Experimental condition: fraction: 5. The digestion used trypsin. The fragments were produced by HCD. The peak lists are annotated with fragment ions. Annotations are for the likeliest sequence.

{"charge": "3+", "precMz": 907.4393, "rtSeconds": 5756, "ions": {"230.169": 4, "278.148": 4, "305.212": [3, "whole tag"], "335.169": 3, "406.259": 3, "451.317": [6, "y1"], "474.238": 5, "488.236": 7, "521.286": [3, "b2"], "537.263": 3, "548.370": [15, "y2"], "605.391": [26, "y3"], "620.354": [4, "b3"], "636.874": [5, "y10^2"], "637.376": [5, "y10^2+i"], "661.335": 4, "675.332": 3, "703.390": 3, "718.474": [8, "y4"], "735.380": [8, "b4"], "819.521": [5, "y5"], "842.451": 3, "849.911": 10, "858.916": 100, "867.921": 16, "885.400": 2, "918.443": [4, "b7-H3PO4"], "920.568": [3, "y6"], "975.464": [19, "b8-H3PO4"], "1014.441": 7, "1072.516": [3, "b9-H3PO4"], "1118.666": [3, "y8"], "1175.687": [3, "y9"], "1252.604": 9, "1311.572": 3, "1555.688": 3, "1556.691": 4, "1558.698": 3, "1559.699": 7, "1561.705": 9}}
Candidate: (tmtpro)-SEVDGGS(ph)GPPT(ph)PGPTTTLGPK(tmtpro)
Confidence: 95%
Other possibilities: none close
Monoisotopic mass: 2719.3004 Da
Error: -1.6 ppm
Matched intensity: 37%
Bond coverage: 12 of 20
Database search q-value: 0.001
Observed mass: 2719.296 Da
Order not fixed by the main ion series: S1-E2, G5-T11, P14-T15